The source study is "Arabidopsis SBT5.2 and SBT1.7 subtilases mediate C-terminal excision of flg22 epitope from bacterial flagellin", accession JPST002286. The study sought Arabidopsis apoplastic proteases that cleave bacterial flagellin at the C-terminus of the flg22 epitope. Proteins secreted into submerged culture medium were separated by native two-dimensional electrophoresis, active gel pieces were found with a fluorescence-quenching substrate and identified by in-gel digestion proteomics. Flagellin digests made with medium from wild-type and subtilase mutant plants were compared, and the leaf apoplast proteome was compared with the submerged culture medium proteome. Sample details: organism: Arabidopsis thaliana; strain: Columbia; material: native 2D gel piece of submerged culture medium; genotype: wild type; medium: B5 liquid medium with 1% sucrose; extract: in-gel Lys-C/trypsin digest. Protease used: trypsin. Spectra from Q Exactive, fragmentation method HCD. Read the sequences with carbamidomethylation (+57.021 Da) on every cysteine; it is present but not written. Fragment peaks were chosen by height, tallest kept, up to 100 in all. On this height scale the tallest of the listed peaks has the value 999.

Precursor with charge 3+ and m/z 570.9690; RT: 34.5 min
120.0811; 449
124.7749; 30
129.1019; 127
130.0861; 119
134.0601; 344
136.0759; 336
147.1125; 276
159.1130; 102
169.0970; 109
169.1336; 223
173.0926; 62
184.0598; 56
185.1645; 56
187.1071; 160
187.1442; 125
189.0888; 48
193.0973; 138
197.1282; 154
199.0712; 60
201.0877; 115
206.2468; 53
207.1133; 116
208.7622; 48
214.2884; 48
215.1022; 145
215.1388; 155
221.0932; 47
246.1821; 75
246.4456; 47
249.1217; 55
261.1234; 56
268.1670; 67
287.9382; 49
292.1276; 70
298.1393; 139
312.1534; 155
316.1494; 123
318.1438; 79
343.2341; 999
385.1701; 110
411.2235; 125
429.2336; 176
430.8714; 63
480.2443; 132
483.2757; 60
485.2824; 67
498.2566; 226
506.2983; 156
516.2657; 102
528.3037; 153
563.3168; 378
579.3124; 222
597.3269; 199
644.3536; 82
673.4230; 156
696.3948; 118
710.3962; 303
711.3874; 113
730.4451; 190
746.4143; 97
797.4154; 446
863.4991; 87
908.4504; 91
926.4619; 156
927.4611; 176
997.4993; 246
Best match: VDTLVSVAESFGYPVK
Confidence in the match: confident, 99%
Lower-ranked matches: none
Chemical formula: C79H123N17O25 | Intensity explained: 69% | Bond coverage: 13 of 15 | Neutral mass: 1709.885 Da | Residues whose order the peaks leave open: V1-D2, S6-V7
What each peak is: {"147.1125": "y(1)", "246.1821": "y(2)", "343.2341": "y(3)", "506.2983": "y(4)", "563.3168": "y(5)", "710.3962": "y(6)", "797.4154": "y(7)", "926.4619": "y(8)", "997.4993": "y(9)", "215.1022": "b(2)", "316.1494": "b(3)", "429.2336": "b(4)", "528.3037": "b(5)", "129.1019": "y(1)-H2O", "130.0861": "y(1)-NH3", "908.4504": "y(8)-H2O", "298.1393": "b(3)-H2O", "411.2235": "b(4)-H2O", "597.3269": "b(6)-H2O", "696.3948": "b(7)-H2O", "187.1071": "a(2)", "169.1336": "PV-CO internal", "173.0926": "AE-CO internal", "187.1442": "TL-CO internal", "193.0973": "GY-CO internal", "197.1282": "PV internal", "201.0877": "AE internal", "215.1388": "TL internal", "221.0932": "GY internal", "261.1234": "YP internal", "292.1276": "SFG internal", "318.1438": "GYP internal", "120.0811": "imm F", "136.0759": "imm Y", "927.4611": "y(8)+i"}